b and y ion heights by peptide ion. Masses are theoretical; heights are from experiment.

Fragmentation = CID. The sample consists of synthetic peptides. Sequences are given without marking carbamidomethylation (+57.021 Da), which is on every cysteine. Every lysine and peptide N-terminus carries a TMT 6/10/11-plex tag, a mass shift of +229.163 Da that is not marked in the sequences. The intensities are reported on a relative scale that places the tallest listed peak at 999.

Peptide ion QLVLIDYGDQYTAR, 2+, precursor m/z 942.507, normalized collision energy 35
347.204  10 "y3"
358.229  270 "b1"
471.313  340 "b2"
510.267  30 "y4"
570.381  490 "b3"
638.326  619 "y5"
657.820  60 "y11++"
683.465  440 "b4"
753.353  30 "y6"
796.549  320 "b5"
810.374  110 "y7"
911.576  969 "b6"
973.437  999 "y8"
1074.640  80 "b7"
1088.464  340 "y9"
1131.661  40 "b8"
1201.548  290 "y10"
1246.688  440 "b9"
1314.632  460 "y11"
1374.747  40 "b10"
1413.701  230 "y12"
1526.785  210 "y13"
1537.810  30 "b11"
1638.858  30 "b12"
1709.895  40 "b13"

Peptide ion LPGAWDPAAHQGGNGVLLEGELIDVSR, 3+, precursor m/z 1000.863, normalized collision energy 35
343.254  100 "b1"
361.219  50 "y3"
476.246  40 "y4"
497.328  20 "b3"
568.366  30 "b4"
589.330  30 "y5"
623.333  60 "b10++"
671.882  30 "y12++"
687.362  110 "b11++"
700.393  10 "y13++"
702.414  60 "y6"
715.873  40 "b12++"
744.383  30 "b13++"
754.445  40 "b5"
785.925  10 "y15++"
801.405  50 "b14++"
814.436  10 "y16++"
829.915  70 "b15++"
831.457  30 "y7"
869.472  939 "b6"
878.465  30 "y17++"
879.450  240 "b16++"
888.479  180 "y8"
935.992  220 "b17++"
946.995  180 "y18++"
966.525  20 "b7"
982.513  30 "y19++"
1017.521  120 "y9"
1037.562  60 "b8"
1057.055  160 "b19++"
1066.558  999 "y21++"
1085.566  20 "b20++"
1108.599  150 "b9"
1124.072  10 "y22++"
1130.605  140 "y10"
1150.087  60 "b21++"
1206.629  50 "b22++"
1217.111  10 "y23++"
1243.689  200 "y11"
1245.658  130 "b10"
1263.171  20 "b23++"
1320.685  120 "b24++"
1329.667  290 "y26++"
1342.758  20 "y12"
1370.219  30 "b25++"
1373.716  20 "b11"
1399.779  80 "y13"
1413.735  20 "b26++"
1430.738  10 "b12"
1513.822  20 "y14"
1570.844  20 "y15"
1627.865  110 "y16"
1755.924  30 "y17"
1757.892  10 "b16"

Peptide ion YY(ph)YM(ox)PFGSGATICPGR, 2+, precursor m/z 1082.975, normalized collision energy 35
329.193  80 "y3"
393.234  40 "b1"
459.727  10 "y9++"
489.224  250 "y4"
602.308  70 "y5"
610.298  10 "y12++"
636.263  70 "b2"
703.356  150 "y6"
774.393  50 "y7"
799.327  140 "b3"
831.414  170 "y8"
918.446  100 "y9"
946.362  300 "b4"
975.468  200 "y10"
1043.415  999 "b5"
1122.536  20 "y11"
1190.483  110 "b6"
1219.589  470 "y12"
1247.505  50 "b7"
1334.537  20 "b8"
1366.624  50 "y13"
1462.595  70 "b10"
1529.688  30 "y14"
1563.643  10 "b11"
1676.727  40 "b12"
1772.717  100 "y15"
1836.758  70 "b13"
1990.832  30 "b15"

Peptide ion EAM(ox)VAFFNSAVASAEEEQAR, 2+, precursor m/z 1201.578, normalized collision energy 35
430.250  125 "b2"
577.285  125 "b3"
632.300  125 "y5"
676.354  250 "b4"
747.391  250 "b5"
832.380  250 "y7"
894.459  250 "b6"
919.412  375 "y8"
990.449  500 "y9"
1041.528  250 "b7"
1089.517  375 "y10"
1160.554  999 "y11"
1247.586  250 "y12"
1361.629  375 "y13"
1412.708  250 "b11"
1483.745  125 "b12"
1508.698  500 "y14"
1655.766  500 "y15"
1726.803  375 "y16"
1825.871  125 "y17"

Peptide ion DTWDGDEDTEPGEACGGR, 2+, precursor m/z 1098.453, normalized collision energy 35
345.197  110 "b1"
446.245  50 "b2"
520.230  120 "y5"
632.324  80 "b3"
639.257  10 "y12++"
649.272  50 "y6"
706.294  10 "y7"
725.281  20 "y14++"
747.351  999 "b4"
803.346  759 "y8"
804.373  200 "b5"
919.399  480 "b6"
926.358  20 "y17++"
932.389  60 "y9"
1033.437  659 "y10"
1048.442  300 "b7"
1148.464  110 "y11"
1163.469  549 "b8"
1264.517  50 "b9"
1277.506  400 "y12"
1392.533  60 "y13"
1393.559  539 "b10"
1449.555  819 "y14"
1547.634  50 "b12"
1564.582  70 "y15"
1676.676  60 "b13"
1747.713  30 "b14"
1750.661  20 "y16"
1851.709  120 "y17"
1907.744  20 "b15"

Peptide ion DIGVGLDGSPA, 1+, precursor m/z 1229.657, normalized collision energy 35
345.197  20 "b1"
458.281  60 "b2"
515.303  110 "b3"
614.371  160 "b4"
671.393  120 "b5"
715.362  20 "y8"
772.384  10 "y9"
784.477  130 "b6"
885.468  20 "y10"
899.504  999 "b7"
956.525  140 "b8"
1043.557  709 "b9"
1140.610  30 "b10"

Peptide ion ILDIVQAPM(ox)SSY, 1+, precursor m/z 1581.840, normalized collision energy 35
456.338  10 "b2"
571.365  300 "b3"
600.233  30 "y5"
684.449  190 "b4"
783.518  270 "b5"
911.576  509 "b6"
982.613  999 "b7"
1079.666  20 "b8"
1226.702  20 "b9"
1313.734  30 "b10"
1400.766  60 "b11"

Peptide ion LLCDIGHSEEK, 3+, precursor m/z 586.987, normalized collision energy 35
343.254  40 "b1"
376.276  180 "y1"
429.730  500 "y5++"
456.338  40 "b2"
458.240  130 "y6++"
514.782  769 "y7++"
519.784  679 "b7++"
563.300  440 "b8++"
572.296  50 "y8++"
616.369  40 "b3"
627.821  210 "b9++"
634.361  370 "y3"
652.311  10 "y9++"
708.853  30 "y10++"
721.393  839 "y4"
731.396  999 "b4"
844.480  190 "b5"
858.452  30 "y5"
901.501  370 "b6"
915.473  40 "y6"

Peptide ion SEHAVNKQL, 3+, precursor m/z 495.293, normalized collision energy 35
260.160  30 "y2"
292.156  240 "b3++"
317.202  20 "b1"
327.674  460 "b4++"
366.234  30 "y4++"
377.208  210 "b5++"
415.768  90 "y5++"
434.230  180 "b6++"
446.245  160 "b2"
451.287  999 "y6++"
583.304  90 "b3"
584.338  50 "y8++"
612.859  130 "b7++"
617.418  50 "y3"
654.341  20 "b4"
676.888  20 "b8++"
731.461  210 "y4"
830.530  70 "y5"
901.567  10 "y6"

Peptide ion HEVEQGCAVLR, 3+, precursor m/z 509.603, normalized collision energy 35
175.119  120 "y1"
184.118  10 "b1++"
229.658  30 "y4++"
248.639  290 "b2++"
288.203  310 "y2"
298.174  390 "b3++"
309.673  90 "y5++"
338.184  90 "y6++"
362.695  719 "b4++"
367.229  170 "b1"
387.271  290 "y3"
402.213  210 "y7++"
426.724  999 "b5++"
455.235  539 "b6++"
458.309  549 "y4"
466.735  140 "y8++"
496.272  410 "b2"
535.250  220 "b7++"
570.769  270 "b8++"
580.790  40 "y10++"
595.340  599 "b3"
618.339  310 "y5"
620.303  270 "b9++"
675.361  939 "y6"
676.845  400 "b10++"
724.383  360 "b4"
803.419  360 "y7"
852.441  70 "b5"
909.463  50 "b6"
932.462  100 "y8"

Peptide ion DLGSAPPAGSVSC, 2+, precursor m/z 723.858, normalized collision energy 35
266.081  110 "y2"
345.197  40 "b1"
365.149  20 "y3"
452.181  10 "y4"
458.281  30 "b2"
509.202  50 "y5"
515.303  30 "b3"
602.335  60 "b4"
673.372  939 "b5"
677.292  40 "y7"
770.425  30 "b6"
774.345  999 "y8"
845.382  70 "y9"
932.414  30 "y10"
938.514  110 "b8"
989.436  30 "y11"
995.536  40 "b9"
1082.568  40 "b10"
1102.520  20 "y12"
1181.636  240 "b11"
1268.668  50 "b12"

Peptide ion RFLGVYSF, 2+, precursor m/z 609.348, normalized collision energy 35
253.118  140 "y2"
352.226  50 "b4++"
386.271  40 "b1"
401.760  120 "b5++"
416.182  50 "y3"
483.292  320 "b6++"
515.250  20 "y4"
526.808  999 "b7++"
533.340  30 "b2"
572.271  20 "y5"
646.424  70 "b3"
685.356  10 "y6"
703.445  40 "b4"
802.514  250 "b5"
832.424  10 "y7"
965.577  170 "b6"
1052.609  50 "b7"

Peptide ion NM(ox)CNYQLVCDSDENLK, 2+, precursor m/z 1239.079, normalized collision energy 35
376.276  133 "y1"
489.360  67 "y2"
603.403  200 "y3"
732.445  666 "y4"
847.472  67 "y5"
928.385  67 "b5"
934.504  999 "y6"
993.959  200 "y14++"
1049.531  133 "y7"
1056.444  200 "b6"
1169.528  200 "b7"
1209.562  666 "y8"
1268.596  200 "b8"
1308.630  266 "y9"
1421.714  200 "y10"
1543.654  333 "b10"
1549.773  67 "y11"
1745.713  133 "b12"